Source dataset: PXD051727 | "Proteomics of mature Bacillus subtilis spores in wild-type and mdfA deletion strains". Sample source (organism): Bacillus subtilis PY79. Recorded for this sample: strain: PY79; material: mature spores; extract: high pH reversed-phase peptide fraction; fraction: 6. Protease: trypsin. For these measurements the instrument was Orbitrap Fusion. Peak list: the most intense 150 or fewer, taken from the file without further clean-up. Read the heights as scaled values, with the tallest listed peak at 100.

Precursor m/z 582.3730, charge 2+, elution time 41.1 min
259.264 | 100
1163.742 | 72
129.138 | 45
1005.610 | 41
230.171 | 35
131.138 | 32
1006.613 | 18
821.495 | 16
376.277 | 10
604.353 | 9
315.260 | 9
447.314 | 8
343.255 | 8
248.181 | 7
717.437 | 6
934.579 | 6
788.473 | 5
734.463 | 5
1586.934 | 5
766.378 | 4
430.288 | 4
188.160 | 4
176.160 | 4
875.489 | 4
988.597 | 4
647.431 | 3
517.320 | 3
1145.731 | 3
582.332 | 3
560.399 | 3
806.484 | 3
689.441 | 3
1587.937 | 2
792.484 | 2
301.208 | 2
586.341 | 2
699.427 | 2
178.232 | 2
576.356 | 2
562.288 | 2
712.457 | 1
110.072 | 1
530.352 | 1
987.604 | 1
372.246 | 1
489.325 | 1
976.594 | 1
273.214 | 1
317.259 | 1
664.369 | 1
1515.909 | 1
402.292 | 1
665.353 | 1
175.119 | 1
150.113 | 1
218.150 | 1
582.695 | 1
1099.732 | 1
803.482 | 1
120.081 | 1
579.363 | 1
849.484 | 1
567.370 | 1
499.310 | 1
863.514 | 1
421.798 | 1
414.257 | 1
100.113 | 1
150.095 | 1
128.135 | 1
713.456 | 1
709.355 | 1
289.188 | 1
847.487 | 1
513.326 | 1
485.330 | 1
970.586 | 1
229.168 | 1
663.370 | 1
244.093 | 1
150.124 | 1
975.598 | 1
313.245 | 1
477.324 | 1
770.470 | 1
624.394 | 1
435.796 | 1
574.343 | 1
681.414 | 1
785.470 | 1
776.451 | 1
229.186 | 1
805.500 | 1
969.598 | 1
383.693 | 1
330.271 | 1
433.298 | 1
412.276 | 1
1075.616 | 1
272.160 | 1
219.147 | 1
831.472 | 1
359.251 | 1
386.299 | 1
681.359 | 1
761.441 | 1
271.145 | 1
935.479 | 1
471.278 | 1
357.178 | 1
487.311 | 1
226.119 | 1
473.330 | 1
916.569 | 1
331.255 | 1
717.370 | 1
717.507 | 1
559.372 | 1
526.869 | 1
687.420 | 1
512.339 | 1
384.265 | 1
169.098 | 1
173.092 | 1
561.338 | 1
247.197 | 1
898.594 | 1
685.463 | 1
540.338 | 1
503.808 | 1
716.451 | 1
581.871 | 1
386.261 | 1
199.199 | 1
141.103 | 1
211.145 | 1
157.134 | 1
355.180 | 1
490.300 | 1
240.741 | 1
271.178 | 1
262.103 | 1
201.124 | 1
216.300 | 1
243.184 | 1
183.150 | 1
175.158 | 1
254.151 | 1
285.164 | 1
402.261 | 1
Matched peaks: tag reporter (128.135) | tag reporter (129.138) | tag reporter (131.138) | whole tag (230.171) | internal SSS-H2O (244.093) | internal SIA-H2O (254.151) | internal SSS (262.103) | internal SIA (272.160) | a1 (315.260) | b1 (343.255) | y1-NH3 (359.251) | y1 (376.277) | a2 (402.292) | b2-H2O (412.276) | b2 (430.288) | y2 (447.314) | a3 (489.325) | b3-H2O (499.310) | b3 (517.320) | y3 (560.399) | a4 (576.356) | b4-H2O (586.341) | b4 (604.353) | y4 (647.431) | a5 (689.441) | b5-H2O (699.427) | y5-H2O (716.451) | b5 (717.437) | y5 (734.463) | b6-H2O (770.470) | b6 (788.473) | y6-H2O (803.482) | y6 (821.495) | parent (1163.742)
Matches:
1) (+229.16)-ISSSIAK(+229.16) | confident, 99%
Modifications: a TMT 6/10/11-plex tag on the N-terminus and a TMT 6/10/11-plex tag on K7; Monoisotopic mass: 1162.7327 Da; Precursor mass error: -1.1 ppm; Intensity explained: 52%; Protein match: Protein hit (hit, O07513); Observed mass: 1162.731 Da; Termini: one end was not made by the enzyme